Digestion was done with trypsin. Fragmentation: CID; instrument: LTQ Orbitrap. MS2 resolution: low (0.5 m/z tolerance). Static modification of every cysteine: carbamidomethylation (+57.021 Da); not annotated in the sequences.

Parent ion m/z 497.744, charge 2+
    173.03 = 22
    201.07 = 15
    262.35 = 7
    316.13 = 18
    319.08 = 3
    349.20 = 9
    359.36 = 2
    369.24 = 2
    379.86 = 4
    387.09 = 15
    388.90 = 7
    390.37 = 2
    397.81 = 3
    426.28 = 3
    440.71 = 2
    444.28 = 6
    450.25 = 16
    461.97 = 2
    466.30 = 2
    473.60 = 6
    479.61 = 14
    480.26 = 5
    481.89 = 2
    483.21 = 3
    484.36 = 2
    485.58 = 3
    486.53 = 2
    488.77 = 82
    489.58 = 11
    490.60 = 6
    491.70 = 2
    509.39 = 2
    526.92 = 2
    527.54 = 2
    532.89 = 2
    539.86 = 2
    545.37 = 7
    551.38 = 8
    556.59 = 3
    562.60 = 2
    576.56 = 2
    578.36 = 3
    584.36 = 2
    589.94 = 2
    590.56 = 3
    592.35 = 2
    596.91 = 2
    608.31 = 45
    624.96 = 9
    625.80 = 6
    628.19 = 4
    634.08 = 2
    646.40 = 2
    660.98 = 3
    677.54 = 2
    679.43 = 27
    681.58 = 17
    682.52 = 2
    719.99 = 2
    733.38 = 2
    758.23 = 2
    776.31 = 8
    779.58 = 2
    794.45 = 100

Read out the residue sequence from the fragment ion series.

In neutral form, the 2+ precursor at m/z 497.744 has a mass of 993.473 Da.

The y series goes from the C-terminus, and its starting value is water plus a proton (19.018):
y2 262.35: +243.33 = possibly D + K/Q, or E + N, or G + W, or R + S (order not shown)
y3 349.20: +86.85 = S
y4 450.25: +101.05 = T
y5 551.38: +101.13 = T
y6 608.31: +56.93 = G
y7 679.43: +71.12 = A
y8 794.45: +115.02 = D
End of the y ladder to MH+: 200.03 = possibly A + E, or L/I + S, or T + V (order not shown)

b ions read from the N-terminal end; the starting point is a proton (1.007):
b2 201.07: +200.06 = possibly A + E, or L/I + S, or T + V (order not shown)
b3 316.13: +115.06 = D
b4 387.09: +70.96 = A
b5 444.28: +57.19 = G
b6 545.37: +101.09 = T

What the steps support is <200.06>DAGTTS<243.33>; they leave the rest open.

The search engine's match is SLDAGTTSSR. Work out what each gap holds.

SL accounts for the 200.06 gap (calc. 200.116).
SR accounts for the 243.33 gap (calc. 243.133).
Its calculated mass is 993.473 Da, and the precursor gives 993.473.

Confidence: confident, 99%
Fragment assignments: 262.35 = y2; 349.20 = y3; 450.25 = y4; 551.38 = y5; 608.31 = y6; 679.43 = y7; 794.45 = y8; 201.07 = b2; 316.13 = b3; 387.09 = b4; 444.28 = b5; 545.37 = b6; 776.31 = y8-H2O; 426.28 = b5-H2O; 173.03 = a2; 488.77 = p-H2O(2+)